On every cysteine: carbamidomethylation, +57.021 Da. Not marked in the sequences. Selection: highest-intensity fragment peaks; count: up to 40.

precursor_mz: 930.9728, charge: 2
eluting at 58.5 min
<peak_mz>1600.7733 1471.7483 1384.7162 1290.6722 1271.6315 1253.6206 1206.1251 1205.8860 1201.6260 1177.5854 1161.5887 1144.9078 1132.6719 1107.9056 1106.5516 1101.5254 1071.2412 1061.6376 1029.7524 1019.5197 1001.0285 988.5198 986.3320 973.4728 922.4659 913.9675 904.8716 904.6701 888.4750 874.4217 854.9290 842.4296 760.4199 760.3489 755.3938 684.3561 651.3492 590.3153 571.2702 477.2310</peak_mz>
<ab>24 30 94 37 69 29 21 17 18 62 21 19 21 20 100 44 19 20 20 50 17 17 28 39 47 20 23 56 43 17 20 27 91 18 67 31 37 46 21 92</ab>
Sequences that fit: {"DVDQLLASMQGILSENK": 0.99}
Calculated monoisotopic mass: 1859.9299 Da; Precursor mass error: +0.6 ppm; Matched intensity: 68%; Bonds covered: 9 of 16; Source protein: Transcriptional repressor NrdR (nrdR, P67315); Position in protein: 136-152; Species: Staphylococcus aureus; Measured neutral mass: 1859.931 Da
Marked peaks: 477.2310 = y4+ | 571.2702 = b5+ | 590.3153 = y5+ | 684.3561 = b6+ | 755.3938 = b7+ | 760.4199 = y7+ | 842.4296 = b8+ | 888.4750 = y8+ | 922.4659 = precursor-NH3++ | 973.4728 = b9+ | 1019.5197 = y9+ | 1101.5254 = b10+ | 1106.5516 = y10+ | 1177.5854 = y11+ | 1253.6206 = b12-H2O+ | 1271.6315 = b12+ | 1290.6722 = y12+ | 1384.7162 = b13+ | 1471.7483 = b14+

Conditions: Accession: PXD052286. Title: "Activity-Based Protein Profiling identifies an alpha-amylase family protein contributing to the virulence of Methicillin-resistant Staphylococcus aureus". Material from Staphylococcus aureus was analysed. Sample details: strain: USA300 JE2; material: cells; medium: tryptic soy agar with 100 mM MgCl2; time: 24 h growth; extract: streptavidin enrichment of probe-labelled proteins. Protease: trypsin. The measurements used LTQ Orbitrap as the mass spectrometer and CID for fragmentation.